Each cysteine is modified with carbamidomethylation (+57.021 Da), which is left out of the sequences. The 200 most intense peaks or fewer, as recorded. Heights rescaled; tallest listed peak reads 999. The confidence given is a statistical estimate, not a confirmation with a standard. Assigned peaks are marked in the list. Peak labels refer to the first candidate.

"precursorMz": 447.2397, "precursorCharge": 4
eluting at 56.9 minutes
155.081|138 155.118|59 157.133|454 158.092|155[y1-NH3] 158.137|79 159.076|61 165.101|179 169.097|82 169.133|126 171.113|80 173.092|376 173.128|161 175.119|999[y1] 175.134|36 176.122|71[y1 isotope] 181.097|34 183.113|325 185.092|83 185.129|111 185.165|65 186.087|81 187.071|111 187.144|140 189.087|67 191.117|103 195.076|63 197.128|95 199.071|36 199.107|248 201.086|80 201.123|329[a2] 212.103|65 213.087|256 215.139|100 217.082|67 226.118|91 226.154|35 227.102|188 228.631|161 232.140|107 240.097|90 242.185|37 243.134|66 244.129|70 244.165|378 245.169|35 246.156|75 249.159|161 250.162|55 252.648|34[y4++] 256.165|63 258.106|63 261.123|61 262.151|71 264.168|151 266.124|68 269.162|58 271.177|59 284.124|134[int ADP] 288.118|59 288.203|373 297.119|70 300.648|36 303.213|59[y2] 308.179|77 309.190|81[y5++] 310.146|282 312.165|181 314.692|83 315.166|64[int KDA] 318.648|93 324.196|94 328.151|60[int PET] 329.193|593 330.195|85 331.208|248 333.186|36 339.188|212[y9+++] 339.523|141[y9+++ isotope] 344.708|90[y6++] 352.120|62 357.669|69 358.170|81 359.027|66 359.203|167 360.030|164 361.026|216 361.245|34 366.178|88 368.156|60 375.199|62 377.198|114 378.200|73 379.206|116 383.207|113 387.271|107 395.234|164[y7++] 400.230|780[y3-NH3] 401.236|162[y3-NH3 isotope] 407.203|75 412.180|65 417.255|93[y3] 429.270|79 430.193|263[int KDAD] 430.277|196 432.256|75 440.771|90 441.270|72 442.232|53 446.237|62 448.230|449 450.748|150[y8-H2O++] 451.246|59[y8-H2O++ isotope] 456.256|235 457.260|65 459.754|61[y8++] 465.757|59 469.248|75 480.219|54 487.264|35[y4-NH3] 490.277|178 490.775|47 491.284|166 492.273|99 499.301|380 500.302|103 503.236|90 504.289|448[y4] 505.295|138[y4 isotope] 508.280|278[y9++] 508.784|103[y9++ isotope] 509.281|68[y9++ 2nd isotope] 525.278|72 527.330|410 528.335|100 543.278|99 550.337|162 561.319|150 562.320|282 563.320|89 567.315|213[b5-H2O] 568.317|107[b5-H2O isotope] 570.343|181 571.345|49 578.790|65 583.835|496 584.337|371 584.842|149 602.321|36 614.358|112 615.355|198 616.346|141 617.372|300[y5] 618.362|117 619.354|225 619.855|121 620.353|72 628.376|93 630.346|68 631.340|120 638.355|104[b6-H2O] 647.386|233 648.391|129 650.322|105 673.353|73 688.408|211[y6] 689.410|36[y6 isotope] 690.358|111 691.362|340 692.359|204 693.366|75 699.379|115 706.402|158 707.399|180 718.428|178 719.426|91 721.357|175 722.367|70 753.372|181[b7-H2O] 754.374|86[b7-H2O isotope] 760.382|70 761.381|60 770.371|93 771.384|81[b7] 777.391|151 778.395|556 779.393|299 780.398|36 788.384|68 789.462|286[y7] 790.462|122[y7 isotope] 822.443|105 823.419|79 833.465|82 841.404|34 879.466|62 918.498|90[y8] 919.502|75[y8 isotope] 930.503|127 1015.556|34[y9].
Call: EVIKDADPETALSNKR
Certainty: confident
Modified residues: none; Molecular formula: C75H128N22O28; Precursor error: +1.6 ppm; Bond coverage: 9 of 15; Source protein: Aminomethyl transferase family protein (SPO0635, Q5LVR5); Location: 617-632; Precursor neutral mass: 1784.930 Da
Probable second peptide in the scan: AALEQGAEAVAPGR [z=3] - y2 232.140, b3 256.165, y3 329.193, y5 499.301, y7 699.379, b8 770.371, b9 841.404

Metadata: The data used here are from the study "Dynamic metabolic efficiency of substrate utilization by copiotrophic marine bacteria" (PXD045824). Species listed for the study: Alteromonas macleodii and Ruegeria pomeroyi DSS-3. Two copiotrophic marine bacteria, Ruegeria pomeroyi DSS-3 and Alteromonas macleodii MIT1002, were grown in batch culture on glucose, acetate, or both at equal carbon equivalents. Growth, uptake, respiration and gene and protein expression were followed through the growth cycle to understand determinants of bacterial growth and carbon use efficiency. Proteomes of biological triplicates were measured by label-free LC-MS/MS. Proteolysis was carried out with trypsin. The experiment used Orbitrap Fusion as its mass spectrometer.